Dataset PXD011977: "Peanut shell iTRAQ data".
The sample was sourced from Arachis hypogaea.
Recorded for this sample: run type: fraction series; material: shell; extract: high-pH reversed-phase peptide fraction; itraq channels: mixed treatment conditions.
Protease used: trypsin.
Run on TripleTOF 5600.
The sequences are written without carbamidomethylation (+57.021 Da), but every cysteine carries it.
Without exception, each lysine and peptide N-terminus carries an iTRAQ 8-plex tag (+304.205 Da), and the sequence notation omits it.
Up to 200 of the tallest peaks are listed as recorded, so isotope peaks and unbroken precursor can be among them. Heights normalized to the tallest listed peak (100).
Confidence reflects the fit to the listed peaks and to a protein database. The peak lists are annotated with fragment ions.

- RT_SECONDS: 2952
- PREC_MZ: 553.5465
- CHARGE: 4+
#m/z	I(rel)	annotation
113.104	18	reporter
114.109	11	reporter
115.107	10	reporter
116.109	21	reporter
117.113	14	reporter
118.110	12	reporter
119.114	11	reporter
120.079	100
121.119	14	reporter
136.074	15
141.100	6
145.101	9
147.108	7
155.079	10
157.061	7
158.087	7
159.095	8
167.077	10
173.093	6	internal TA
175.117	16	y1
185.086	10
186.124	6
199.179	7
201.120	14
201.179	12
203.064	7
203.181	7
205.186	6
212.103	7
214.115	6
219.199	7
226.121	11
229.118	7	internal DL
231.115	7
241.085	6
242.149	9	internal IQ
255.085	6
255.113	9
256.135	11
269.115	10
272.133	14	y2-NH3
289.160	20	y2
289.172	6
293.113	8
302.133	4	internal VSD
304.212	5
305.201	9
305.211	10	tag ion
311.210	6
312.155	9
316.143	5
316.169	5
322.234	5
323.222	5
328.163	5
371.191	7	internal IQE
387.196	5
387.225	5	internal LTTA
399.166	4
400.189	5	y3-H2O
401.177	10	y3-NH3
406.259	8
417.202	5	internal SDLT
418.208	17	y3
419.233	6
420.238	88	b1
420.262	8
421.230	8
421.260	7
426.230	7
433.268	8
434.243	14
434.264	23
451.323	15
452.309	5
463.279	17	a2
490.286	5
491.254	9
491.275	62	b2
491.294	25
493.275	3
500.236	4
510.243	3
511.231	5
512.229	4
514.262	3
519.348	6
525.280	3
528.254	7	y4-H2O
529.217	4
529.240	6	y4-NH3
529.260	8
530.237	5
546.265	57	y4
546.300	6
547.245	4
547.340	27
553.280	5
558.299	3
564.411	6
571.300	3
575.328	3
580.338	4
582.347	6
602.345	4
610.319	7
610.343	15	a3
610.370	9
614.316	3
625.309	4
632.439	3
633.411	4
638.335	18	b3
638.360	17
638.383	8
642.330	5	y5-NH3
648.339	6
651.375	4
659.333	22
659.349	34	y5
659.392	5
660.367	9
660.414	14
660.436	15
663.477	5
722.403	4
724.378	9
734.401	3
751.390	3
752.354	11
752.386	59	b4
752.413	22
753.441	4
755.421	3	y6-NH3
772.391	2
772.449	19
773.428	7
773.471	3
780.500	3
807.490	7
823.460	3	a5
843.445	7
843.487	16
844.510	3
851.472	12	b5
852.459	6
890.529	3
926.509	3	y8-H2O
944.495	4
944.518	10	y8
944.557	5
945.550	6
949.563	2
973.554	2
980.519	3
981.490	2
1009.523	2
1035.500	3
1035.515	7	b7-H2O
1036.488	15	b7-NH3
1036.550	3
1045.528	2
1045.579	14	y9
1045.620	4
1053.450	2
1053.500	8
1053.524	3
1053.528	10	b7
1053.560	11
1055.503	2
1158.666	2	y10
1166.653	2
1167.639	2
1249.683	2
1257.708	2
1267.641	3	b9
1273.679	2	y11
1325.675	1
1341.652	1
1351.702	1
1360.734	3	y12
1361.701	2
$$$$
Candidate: DAFNVSDLTTALIQENR (99%)
Modified residues: only the fixed ones
Measured neutral mass: 2210.157 Da